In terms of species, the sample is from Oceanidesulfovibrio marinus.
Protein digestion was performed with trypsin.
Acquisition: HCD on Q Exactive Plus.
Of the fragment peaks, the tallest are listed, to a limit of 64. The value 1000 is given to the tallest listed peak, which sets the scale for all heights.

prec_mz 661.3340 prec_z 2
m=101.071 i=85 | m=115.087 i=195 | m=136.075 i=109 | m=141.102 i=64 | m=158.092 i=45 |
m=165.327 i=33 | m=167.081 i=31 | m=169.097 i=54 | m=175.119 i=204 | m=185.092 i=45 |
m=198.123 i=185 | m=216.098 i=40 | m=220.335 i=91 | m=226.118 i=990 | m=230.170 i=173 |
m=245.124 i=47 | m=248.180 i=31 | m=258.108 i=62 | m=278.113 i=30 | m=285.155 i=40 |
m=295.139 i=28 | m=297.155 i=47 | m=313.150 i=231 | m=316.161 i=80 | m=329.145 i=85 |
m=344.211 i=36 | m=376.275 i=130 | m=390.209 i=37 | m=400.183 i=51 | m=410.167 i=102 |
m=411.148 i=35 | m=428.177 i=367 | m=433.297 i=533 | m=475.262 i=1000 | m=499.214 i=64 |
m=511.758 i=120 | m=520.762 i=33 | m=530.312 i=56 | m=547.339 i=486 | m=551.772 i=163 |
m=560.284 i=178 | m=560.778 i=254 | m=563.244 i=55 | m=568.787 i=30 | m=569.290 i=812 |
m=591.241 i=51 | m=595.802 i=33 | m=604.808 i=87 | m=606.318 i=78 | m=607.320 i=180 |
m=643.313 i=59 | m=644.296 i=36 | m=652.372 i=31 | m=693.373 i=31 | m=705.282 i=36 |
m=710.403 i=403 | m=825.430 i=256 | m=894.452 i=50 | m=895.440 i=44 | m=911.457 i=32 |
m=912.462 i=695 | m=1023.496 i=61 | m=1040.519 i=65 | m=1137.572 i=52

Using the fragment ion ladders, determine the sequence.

Precursor m/z = 661.3340, charge = 2+, neutral mass = 1320.653 Da.

Start at 19.018 (water plus a proton) and follow the y series from the C-terminus:
y1 376.275: +357.257 = K(+229.16)
y2 433.297: +57.022 = G
y3 547.339: +114.042 = N
y4 710.403: +163.064 = Y
y5 825.430: +115.027 = D
y6 912.462: +87.032 = S
y7 1040.519: +128.057 = Q
y8 1137.572: +97.053 = P
From the final y ion to the full peptide (MH+): 184.09 = a mass that would fit P + S

Reading, N- to C-terminus: (184.09 Da)PQSDYNGK[TMT6plex] (unresolved stretches are given as masses).

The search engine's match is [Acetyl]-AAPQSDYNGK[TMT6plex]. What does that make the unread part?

Gap 184.09 -> [Acetyl]-AA (184.085)
Calculated mass 1320.651 Da; observed 1320.653 Da.

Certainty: 0.99
Ions assigned: 101.071 [Q immonium], 136.075 [Y immonium], 141.102 [int AP-CO], 167.081 [b(2)-H2O], 169.097 [int AP], 185.092 [b(2)], 198.123 [int PQ-CO], 216.098 [int QS], 226.118 [int PQ], 230.170 [cleaved tag], 278.113 [int YN], 295.139 [int PQS-H2O], 297.155 [int APQ], 313.150 [int PQS], 376.275 [y(1)], 428.177 [int PQSD], 433.297 [y(2)], 511.758 [y(7)-H2O^2+], 520.762 [y(7)^2+], 530.312 [y(3)-NH3], 547.339 [y(3)], 560.284 [y(8)-H2O^2+], 560.778 [y(8)-NH3^2+], 569.290 [y(8)^2+], 591.241 [int PQSDY], 595.802 [y(9)-H2O^2+], 604.808 [y(9)^2+], 693.373 [y(4)-NH3], 705.282 [int PQSDYN], 710.403 [y(4)], 825.430 [y(5)], 894.452 [y(6)-H2O], 895.440 [y(6)-NH3], 912.462 [y(6)], 1023.496 [y(7)-NH3], 1040.519 [y(7)], 1137.572 [y(8)]